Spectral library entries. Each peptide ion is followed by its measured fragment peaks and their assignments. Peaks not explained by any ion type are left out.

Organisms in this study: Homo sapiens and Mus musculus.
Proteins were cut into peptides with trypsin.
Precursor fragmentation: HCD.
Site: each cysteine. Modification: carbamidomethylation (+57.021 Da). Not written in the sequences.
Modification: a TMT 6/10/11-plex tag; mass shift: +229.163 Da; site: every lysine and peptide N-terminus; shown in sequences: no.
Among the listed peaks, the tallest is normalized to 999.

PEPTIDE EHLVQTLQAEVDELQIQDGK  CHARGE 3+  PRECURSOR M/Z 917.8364
```text
187.1436;34 (int TL-CO)
197.1280;66 (int TL-H2O)
200.1025;58 (int QA)
201.0865;60 (int AE)
212.1025;65 (int QT-H2O)
214.1546;51 (int LQ-CO)
215.1020;46 (int VD)
215.1386;50 (int TL)
230.1134;35 (int QT)
230.1697;320 (whole tag)
242.1494;148 (int LQ)
245.0763;137 (int DE)
305.1812;116 (b3 2+)
311.1343;25 (int QAE-H2O)
326.1331;34 (int EVD-H2O)
329.1450;87 (int QAE)
343.1977;54 (int QTL)
344.1449;76 (int EVD)
354.7154;84 (b4 2+)
358.1601;51 (int DEL)
359.2122;101 (b1)
376.2752;160 (y1)
414.2345;30 (int TLQA)
415.1814;30 (int AEVD)
418.7447;363 (b5 2+)
433.2968;999 (y2)
450.2609;27 (y6-H2O 2+)
460.2632;806 (b6-H2O 2+)
468.2767;53 (a2)
469.2683;430 (b6 2+)
496.2712;383 (b2)
516.8048;214 (b7-H2O 2+)
525.8110;137 (b7 2+)
548.3233;475 (y3)
580.8329;56 (b8-H2O 2+)
589.8391;476 (b8 2+)
609.3545;506 (b3)
616.3495;32 (b9-H2O 2+)
616.8478;60 (b9-NH3 2+)
625.3574;333 (b9 2+)
658.3699;93 (y4-H2O)
659.3574;177 (y4-NH3)
676.3812;717 (y4)
680.4279;51 (a4)
681.3721;53 (b10-NH3 2+)
689.8785;243 (b10 2+)
708.4225;594 (b4)
739.4145;37 (b11 2+)
739.9141;38 (b11 2+ M+1)
789.4647;447 (y5)
796.9262;119 (b12 2+)
808.4882;27 (a5)
836.4802;302 (b5)
861.4475;40 (b13 2+)
899.5090;49 (y6-H2O)
900.4960;143 (y6-NH3)
919.5178;150 (b6-H2O)
937.5273;167 (b6)
1022.6137;33 (a7)
1030.6061;89 (y7)
1032.6014;97 (b7-H2O)
1050.6113;205 (b7)
1159.6484;36 (y8)
1160.6482;38 (y8 M+1)
1178.6683;135 (b8)
1249.7074;49 (b9)
1257.6550;26 (y9-NH3)
1274.6750;92 (y9)
1373.7382;33 (y10)
1378.7430;54 (b10)
1379.7495;56 (b10 M+1)
1574.8240;27 (b12-H2O)
```
Posterior probability: 99%

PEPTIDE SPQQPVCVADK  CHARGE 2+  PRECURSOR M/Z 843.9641
```text
169.1325;24 (int PV-CO)
197.1267;27 (int PV)
198.1239;24 (int PQ-CO)
226.1180;192 (int PQ)
230.1695;999 (whole tag)
289.2068;307 (a1)
317.2015;669 (b1)
354.1763;221 (int PQQ)
357.1591;69 (int PVC)
359.2456;39 (y1-NH3)
376.2750;621 (y1)
491.3020;141 (y2)
514.3174;83 (a3)
527.2614;31 (int PVCVA)
542.3124;193 (b3)
562.3395;230 (y3)
564.3099;42 (y8-H2O 2+)
642.3765;205 (a4)
661.4070;114 (y4)
670.3694;310 (b4)
803.4166;39 (y5-H2O)
804.4033;36 (y5-NH3)
821.4354;177 (y5)
838.4904;33 (a6)
866.4935;31 (b6)
920.4945;51 (y6)
1017.5555;454 (y7)
1026.5195;45 (b7)
1125.5833;22 (b8)
1128.5858;44 (y8-NH3)
1145.6201;40 (y8)
1311.6444;88 (b10)
1370.7222;119 (y10)
```
Posterior probability: 99%